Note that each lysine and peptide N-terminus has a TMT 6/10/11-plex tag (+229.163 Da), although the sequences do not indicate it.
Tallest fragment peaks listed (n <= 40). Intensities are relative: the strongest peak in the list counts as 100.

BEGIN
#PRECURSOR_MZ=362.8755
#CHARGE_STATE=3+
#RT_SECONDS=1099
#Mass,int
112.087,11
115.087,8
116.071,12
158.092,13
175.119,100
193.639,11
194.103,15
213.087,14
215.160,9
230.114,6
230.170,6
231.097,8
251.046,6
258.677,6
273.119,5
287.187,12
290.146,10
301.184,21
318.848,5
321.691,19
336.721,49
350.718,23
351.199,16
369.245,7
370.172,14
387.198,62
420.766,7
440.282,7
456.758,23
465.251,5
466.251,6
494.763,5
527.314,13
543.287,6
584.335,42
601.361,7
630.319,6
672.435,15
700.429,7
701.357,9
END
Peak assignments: 112.087 is immonium R-NH3; 158.092 is y1-NH3; 175.119 is y1; 193.639 is b1++; 194.103 is y3++; 213.087 is int(PD); 230.170 is cleaved tag; 273.119 is y2-NH3; 290.146 is y2; 301.184 is b4++; 350.718 is b5++; 370.172 is y3-NH3; 387.198 is y3; 440.282 is b2-NH3; 456.758 is b7++; 527.314 is b3-NH3; 543.287 is y5; 584.335 is b4-NH3; 601.361 is b4; 630.319 is y6; 672.435 is a5; 700.429 is b5; 701.357 is y7
Proposed peptides:
#1 RASGVPDR - 99%
PTMs: only the fixed ones; Calculated monoisotopic mass: 1085.6144 Da; Error: -9.0 ppm; Share of listed intensity explained: 70%; Residues the ladder does not order: none

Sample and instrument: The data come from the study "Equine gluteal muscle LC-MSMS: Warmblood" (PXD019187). The biological material was derived from Equus caballus. Snap-frozen gluteal muscle in RIPA buffer; FASP trypsin digest; C18 desalting; TMT10 labelling, pooled; OFFGEL fractionation into 12 fractions; EASY-nLC 1200 C18 nano-LC; Q Exactive HF-X, top 20 HCD. Sample details: strain: Warmblood; material: gluteus medius muscle; mixed groups: myofibrillar myopathy and control horses in one TMT10 set; extract: RIPA buffer protein extract, tryptic peptides. Proteins were cut into peptides with trypsin.